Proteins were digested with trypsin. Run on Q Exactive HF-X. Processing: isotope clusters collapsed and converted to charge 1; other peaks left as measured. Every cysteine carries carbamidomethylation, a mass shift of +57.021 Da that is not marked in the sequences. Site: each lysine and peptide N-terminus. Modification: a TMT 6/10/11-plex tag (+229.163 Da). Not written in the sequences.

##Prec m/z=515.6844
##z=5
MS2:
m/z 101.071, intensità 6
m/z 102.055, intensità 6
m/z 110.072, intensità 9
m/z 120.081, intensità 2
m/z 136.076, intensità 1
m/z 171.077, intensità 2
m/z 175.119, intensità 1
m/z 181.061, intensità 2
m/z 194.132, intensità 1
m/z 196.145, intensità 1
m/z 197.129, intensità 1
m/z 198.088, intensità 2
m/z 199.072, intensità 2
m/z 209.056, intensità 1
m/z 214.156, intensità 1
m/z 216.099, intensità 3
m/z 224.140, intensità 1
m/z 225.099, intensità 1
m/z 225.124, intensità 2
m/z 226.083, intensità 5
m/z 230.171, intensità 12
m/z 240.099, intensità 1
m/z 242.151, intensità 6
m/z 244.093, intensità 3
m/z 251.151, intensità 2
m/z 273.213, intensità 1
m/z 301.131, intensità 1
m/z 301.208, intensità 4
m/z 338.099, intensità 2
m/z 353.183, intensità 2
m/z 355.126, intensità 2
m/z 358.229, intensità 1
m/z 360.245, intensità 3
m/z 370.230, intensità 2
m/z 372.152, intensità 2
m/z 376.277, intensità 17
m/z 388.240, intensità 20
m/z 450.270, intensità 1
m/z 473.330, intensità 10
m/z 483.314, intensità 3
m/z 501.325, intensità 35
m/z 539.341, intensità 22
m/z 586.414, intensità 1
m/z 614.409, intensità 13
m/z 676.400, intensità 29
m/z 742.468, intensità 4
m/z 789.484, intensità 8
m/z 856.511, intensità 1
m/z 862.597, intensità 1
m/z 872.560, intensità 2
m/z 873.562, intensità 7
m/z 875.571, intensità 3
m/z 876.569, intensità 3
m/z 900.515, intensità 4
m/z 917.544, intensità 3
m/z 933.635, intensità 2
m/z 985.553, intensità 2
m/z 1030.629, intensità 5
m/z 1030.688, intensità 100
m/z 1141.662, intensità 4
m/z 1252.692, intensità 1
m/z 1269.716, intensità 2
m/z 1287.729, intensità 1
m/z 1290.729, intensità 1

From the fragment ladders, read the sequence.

The precursor, m/z 515.6844 with charge state 5+, has neutral mass 2573.386 Da.

y ions, from the C-terminus, starting at water plus a proton (19.018):
y1 376.277: +357.259 = K(+229.16)
y2 539.341: +163.064 = Y
y3 676.400: +137.059 = H
y4 789.484: +113.084 = L/I
y5 917.544: +128.060 = Q
y6 1030.629: +113.085 = L/I
y8 1287.729: +257.100 = a gap, perhaps A + W, or C(+57.02) + P, or E + Q
What remains between the final y ion and the whole peptide (MH+)? 1286.66 = a gap of unknown composition

The b ladder begins at 1.007 (a proton) and is read from the N-terminus:
b1 301.208: +300.201 = A with the terminal +229.16
b2 388.240: +87.032 = S
b3 501.325: +113.085 = L/I
b4 614.409: +113.084 = L/I
b5 742.468: +128.059 = Q
b6 856.511: +114.043 = N
b7 985.553: +129.042 = E

Between the cleavages of b 985.553 and y 1287.729, by the precursor mass: 302.12 = a gap of unknown composition

Together the steps give ASLLQNE[302.12][257.100]LQLHYK, with each open stretch written as its mass. L = Leu or Ile.

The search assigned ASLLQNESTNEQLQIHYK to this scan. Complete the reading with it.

STN accounts for the 302.12 gap (calc. 302.123).
EQ accounts for the 257.100 gap (calc. 257.101).
Its calculated mass is 2573.386 Da, and the precursor gives 2573.386.

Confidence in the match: near certain, 99%
Fragment ions:
immonium Q: 101.071
immonium E: 102.055
immonium H: 110.072
immonium Y: 136.076
int TN-H2O: 198.088
int LQ-CO: 214.156
int TN: 216.099
int NE-H2O: 226.083
whole tag: 230.171
int LQ: 242.151
int NE: 244.093
int IH: 251.151
a1+: 273.213
int HY: 301.131
b1+: 301.208
a2+: 360.245
b2-H2O+: 370.230
int QNE: 372.152
y1+: 376.277
b2+: 388.240
a3+: 473.330
b3-H2O+: 483.314
b3+: 501.325
y2+: 539.341
a4+: 586.414
b4+: 614.409
y3+: 676.400
b5+: 742.468
y4+: 789.484
b6+: 856.511
y5-NH3+: 900.515
y5+: 917.544
b7+: 985.553
y6+: 1030.629
y7-NH3+: 1141.662
y8-H2O+: 1269.716
y8+: 1287.729